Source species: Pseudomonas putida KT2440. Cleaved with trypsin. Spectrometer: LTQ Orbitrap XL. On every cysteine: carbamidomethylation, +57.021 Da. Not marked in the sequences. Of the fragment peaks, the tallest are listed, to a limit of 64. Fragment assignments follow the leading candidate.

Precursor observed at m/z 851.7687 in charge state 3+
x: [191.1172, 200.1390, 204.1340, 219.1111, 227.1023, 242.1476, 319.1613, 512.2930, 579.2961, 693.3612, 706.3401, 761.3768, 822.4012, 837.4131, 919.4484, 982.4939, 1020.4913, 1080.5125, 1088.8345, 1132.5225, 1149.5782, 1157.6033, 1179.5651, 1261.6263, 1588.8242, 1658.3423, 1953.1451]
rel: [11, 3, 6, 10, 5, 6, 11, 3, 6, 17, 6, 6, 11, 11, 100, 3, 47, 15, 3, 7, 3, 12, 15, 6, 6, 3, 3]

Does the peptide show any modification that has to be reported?
No modification to report.

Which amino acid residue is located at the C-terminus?
K = lysine.

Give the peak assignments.
a2+ = 191.12 | y2+ = 204.13 | b2+ = 219.11 | internal PE = 227.10 | internal LQ = 242.15 | y3+ = 319.16 | y6+ = 693.36 | y7+ = 822.40 | b8+ = 837.41 | y8+ = 919.45 | y9+ = 1020.49 | b10+ = 1080.51 | b11+ = 1179.57 | y11+ = 1261.63

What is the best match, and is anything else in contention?
#1 FAFSEAALDQVILQTPEFQVDGK (firm)

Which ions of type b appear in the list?
b2, b8, b10 and b11.

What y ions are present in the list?
y2, y3, y6, y7, y8, y9 and y11.

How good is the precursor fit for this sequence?
The calculated m/z comes out at 851.7672, for an error of +1.7 ppm.